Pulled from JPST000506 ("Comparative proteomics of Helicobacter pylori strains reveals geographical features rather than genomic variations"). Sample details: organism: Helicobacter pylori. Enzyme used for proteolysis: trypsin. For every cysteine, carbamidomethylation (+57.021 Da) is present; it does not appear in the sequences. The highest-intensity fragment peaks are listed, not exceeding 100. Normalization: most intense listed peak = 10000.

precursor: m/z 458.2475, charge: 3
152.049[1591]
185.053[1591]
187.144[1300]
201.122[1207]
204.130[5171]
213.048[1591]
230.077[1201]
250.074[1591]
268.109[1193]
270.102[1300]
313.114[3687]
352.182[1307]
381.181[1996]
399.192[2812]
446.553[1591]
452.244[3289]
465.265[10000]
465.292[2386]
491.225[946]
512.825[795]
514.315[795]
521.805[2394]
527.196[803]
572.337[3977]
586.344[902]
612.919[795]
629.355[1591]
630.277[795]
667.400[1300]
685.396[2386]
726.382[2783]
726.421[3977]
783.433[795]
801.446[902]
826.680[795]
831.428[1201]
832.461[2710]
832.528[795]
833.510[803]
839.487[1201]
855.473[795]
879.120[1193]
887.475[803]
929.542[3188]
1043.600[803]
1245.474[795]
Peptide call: DNTLPFLRPDGK - confident
Chemical formula: C61H97N17O19 | Precursor error: +4.4 ppm | Matched intensity: 50% | Bonds covered: 7 of 11 | Order not shown by the fragments: L7-D10, G11-K12
Fragment annotation:
m/z 204.130: y2
m/z 685.396: y6
m/z 832.461: y7
m/z 465.265: y8^2
m/z 521.805: y9^2
m/z 572.337: y10^2
m/z 629.355: y11^2
m/z 230.077: b2
m/z 399.192: y4-NH3
m/z 667.400: y6-H2O
m/z 213.048: b2-NH3
m/z 313.114: b3-H2O
m/z 452.244: precursor-H2O^3
m/z 514.315: int(PFLR)